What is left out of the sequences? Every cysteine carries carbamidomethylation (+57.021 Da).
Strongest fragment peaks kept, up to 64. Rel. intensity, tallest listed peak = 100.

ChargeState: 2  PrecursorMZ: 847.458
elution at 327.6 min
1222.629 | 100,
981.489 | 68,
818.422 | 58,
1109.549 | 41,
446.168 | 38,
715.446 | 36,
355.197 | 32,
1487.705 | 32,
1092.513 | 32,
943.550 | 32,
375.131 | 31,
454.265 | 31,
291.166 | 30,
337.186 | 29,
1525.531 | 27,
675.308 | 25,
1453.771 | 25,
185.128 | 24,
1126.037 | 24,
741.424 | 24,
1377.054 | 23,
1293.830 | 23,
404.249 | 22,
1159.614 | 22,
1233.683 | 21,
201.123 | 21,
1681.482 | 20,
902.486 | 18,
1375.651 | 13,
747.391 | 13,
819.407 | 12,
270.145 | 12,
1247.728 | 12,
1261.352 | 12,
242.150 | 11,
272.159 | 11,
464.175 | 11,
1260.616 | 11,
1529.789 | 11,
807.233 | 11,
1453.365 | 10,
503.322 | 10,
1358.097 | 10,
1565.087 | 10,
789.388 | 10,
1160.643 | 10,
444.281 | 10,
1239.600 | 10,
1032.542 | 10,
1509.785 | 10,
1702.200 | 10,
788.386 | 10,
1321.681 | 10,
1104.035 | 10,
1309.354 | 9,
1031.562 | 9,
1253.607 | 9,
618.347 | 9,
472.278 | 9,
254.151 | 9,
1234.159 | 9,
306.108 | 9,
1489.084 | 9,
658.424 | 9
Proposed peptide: ALSTVLQYAEDVLSGK [firm, 99%]
PTMs: none | Molecular formula: C75H124N18O26 | Protein: Eukaryotic translation initiation factor 3 subunit F (EIF3F, O00303) | Residues: 282-297
Labelled peaks: 185.128: b(2), 201.123: int. LS, 242.150: int. LQ, 254.151: b(3)-18, 272.159: b(3), 291.166: y(3), 355.197: b(4)-18, 404.249: y(4), 444.281: a(5), 454.265: b(5)-18, 472.278: b(5), 503.322: y(5), 618.347: y(6), 747.391: y(7), 818.422: y(8), 981.489: y(9), 1092.513: y(10)-17, 1109.549: y(10), 1222.629: y(11), 1321.681: y(12), 1509.785: y(14), 1529.789: b(15)-18

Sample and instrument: Organism(s): Homo sapiens. Conditions of this sample: material: cell lysate tryptic digest; method: 1D RP UHPLC-MS/MS, 360 min gradient. Frag. method: HCD.